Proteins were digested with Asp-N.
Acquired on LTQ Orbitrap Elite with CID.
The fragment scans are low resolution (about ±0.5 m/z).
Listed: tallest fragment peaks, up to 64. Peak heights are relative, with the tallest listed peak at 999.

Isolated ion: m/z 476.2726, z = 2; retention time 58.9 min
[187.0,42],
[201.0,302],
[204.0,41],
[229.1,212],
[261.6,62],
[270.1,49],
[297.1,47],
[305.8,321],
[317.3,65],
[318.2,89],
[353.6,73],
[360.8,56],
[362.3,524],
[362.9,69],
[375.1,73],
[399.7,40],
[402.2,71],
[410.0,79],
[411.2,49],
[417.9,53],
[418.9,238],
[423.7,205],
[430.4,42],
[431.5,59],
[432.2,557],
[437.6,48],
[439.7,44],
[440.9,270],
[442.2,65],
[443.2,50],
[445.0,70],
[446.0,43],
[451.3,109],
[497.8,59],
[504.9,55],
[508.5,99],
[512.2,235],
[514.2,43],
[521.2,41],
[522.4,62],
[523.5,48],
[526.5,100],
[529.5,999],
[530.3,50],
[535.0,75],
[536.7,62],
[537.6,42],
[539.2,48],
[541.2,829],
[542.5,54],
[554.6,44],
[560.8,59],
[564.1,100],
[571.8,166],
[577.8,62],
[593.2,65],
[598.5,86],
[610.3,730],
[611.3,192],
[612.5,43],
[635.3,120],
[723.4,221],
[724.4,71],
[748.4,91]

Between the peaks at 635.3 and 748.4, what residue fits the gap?
Taking the difference yields 113.1, in agreement with leucine or isoleucine (L/I), residue mass 113.1.

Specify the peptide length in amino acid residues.
Its length is 8 residues.

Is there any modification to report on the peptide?
No reportable modification.

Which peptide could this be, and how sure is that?
1) DLLHRINA [very high]

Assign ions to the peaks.
204.0: y2, 610.3: y5, 305.8: y5^2+, 723.4: y6, 362.3: y6^2+, 418.9: y7^2+, 229.1: b2, 635.3: b5, 318.2: b5^2+, 748.4: b6, 432.2: b7^2+, 187.0: y2-NH3, 201.0: a2, 611.3: y5 M+1, 724.4: y6 M+1

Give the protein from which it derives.
26S proteasome regulatory subunit rpn501 (rpn501, P0CU17), residues 273 to 280.

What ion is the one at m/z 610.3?
Peak m/z 610.3 -> y5: the last 5 residues (HRINA), charge 1+.

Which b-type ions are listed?
b2, b5, b6 and b7.

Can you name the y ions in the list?
y2, y5, y6 and y7.